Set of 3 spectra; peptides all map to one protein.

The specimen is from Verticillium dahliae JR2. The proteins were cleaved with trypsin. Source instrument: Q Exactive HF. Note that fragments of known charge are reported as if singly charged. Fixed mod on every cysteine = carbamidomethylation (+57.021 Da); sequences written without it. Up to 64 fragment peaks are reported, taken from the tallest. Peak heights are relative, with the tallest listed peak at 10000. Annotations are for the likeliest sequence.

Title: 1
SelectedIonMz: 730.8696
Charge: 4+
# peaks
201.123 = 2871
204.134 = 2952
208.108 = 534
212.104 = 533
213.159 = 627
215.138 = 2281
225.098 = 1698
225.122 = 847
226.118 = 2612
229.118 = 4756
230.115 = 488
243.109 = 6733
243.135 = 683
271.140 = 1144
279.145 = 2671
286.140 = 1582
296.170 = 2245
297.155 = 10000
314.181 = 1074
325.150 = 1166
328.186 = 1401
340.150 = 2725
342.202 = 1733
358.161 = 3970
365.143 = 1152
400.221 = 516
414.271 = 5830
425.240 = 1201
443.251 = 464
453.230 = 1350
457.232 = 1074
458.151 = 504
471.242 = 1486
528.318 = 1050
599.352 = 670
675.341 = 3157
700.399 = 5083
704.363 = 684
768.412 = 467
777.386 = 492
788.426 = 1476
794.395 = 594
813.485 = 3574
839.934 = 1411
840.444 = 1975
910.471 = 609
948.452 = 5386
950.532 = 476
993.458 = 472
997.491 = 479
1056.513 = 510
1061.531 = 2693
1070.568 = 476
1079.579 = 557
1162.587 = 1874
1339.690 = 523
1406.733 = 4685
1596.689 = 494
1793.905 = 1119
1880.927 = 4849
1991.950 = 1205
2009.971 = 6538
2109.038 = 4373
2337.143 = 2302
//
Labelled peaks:
mz,ion
201.12,int VE-CO
204.13,y2
212.10,int NP
213.16,int LV
215.14,int LT
225.10,b3-H2O
225.12,int EL-H2O
229.12,int VE
243.11,b3
243.14,int EL
271.14,int NGV
286.14,int GVE
325.15,b4-NH3
328.19,int DLV
340.15,int ELD-H2O
342.20,int VEL
358.16,int ELD
400.22,int LTAN
414.27,y4
457.23,int VELD
471.24,int ELDL
528.32,y5
599.35,y6
700.40,y7
794.40,b8-H2O
813.49,y8
839.93,y16++
950.53,y9
1079.58,y10
1339.69,y25++
1406.73,y13
1793.91,y17
1880.93,y18
1991.95,y19-H2O
2009.97,y19
2109.04,y20
2337.14,y22
First choice: ANGVELDLVESDGSKPTEEHLTANPLGK
Reliability: near certain

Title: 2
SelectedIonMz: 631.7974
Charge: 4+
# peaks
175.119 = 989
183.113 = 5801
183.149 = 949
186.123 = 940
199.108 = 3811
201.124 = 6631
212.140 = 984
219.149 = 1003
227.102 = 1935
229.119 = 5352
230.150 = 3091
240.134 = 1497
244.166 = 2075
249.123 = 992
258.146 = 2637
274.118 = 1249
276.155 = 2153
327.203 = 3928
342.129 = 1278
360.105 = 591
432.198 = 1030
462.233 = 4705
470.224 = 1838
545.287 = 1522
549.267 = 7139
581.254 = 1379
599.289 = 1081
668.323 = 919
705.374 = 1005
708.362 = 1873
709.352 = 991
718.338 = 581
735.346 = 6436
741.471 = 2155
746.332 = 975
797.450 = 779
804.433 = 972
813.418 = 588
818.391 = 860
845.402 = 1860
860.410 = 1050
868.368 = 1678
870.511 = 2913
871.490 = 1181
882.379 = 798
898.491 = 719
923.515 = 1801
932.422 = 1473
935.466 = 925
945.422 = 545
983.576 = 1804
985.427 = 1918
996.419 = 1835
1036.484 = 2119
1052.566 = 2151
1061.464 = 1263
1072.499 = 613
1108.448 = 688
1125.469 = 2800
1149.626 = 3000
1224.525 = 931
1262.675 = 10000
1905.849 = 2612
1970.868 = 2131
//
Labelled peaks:
mz,ion
201.12,a2
229.12,b2
258.15,y2-H2O
276.16,y2
327.20,int PTK
342.13,int PED
462.23,y3
470.22,int KPED
549.27,y4
668.32,int PTKPED
735.35,y5
746.33,int PEDKEF
882.38,y6
932.42,y7-CH4SO
985.43,y15++
996.42,y7
1061.46,y8-CH4SO
1108.45,y8-NH3
1125.47,y8
1224.53,y9
1905.85,y15-CH4SO
First choice: LDPTKPEDKEFVENM(+15.99)WSWEK
Reliability: near certain

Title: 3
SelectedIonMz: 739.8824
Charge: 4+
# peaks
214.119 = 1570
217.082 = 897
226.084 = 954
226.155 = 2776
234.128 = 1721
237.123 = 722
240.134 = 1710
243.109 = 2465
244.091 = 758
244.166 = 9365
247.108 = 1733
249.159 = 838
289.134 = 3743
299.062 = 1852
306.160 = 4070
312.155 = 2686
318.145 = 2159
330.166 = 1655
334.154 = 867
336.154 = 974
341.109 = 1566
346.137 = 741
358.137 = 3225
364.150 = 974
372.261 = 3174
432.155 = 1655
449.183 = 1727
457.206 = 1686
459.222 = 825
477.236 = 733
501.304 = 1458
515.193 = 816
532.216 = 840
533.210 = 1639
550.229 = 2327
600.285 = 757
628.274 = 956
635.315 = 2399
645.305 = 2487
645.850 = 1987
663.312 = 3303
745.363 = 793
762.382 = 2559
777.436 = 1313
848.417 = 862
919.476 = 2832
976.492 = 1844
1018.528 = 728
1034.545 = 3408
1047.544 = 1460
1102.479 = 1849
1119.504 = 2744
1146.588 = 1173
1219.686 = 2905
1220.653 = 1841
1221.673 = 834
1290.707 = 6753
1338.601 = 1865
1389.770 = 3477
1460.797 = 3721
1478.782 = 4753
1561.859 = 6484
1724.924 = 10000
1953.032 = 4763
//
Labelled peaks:
mz,ion
214.12,int VN
217.08,int DT
226.16,y2-H2O
243.11,int NQ
244.09,int QD
244.17,y2
306.16,a2
312.16,int DTI-H2O
318.15,int YTA-H2O
330.17,int DTI
334.15,b2
336.15,int YTA
346.14,int FDT-H2O
358.14,int NQD
364.15,int FDT
372.26,y3
449.18,b3
457.21,int VNQD
477.24,int FDTI
501.30,y4
532.22,b4-H2O
550.23,b4
635.32,a5
645.31,b5-H2O
645.85,y11++
663.31,b5
762.38,b6
1034.55,y8
1102.48,b9-NH3
1119.50,b9
1290.71,y11
1389.77,y12
1460.80,y13
1561.86,y14
1724.92,y15
1953.03,y17
First choice: WFDTIVNQDIYTAVAGKQEYLEKPK
Reliability: near certain

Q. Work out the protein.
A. Elongation factor 1-gamma (BJF96_g5925, A0A2J8CL00).

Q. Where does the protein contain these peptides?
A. ANGVELDLVESDGSKPTEEHLTANPLGK (24-51), WFDTIVNQDIYTAVAGKQEYLEKPK (188-212), LDPTKPEDKEFVENMWSWEK (370-389).

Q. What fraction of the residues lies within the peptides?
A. Out of 407 residues, 73; that is 18%.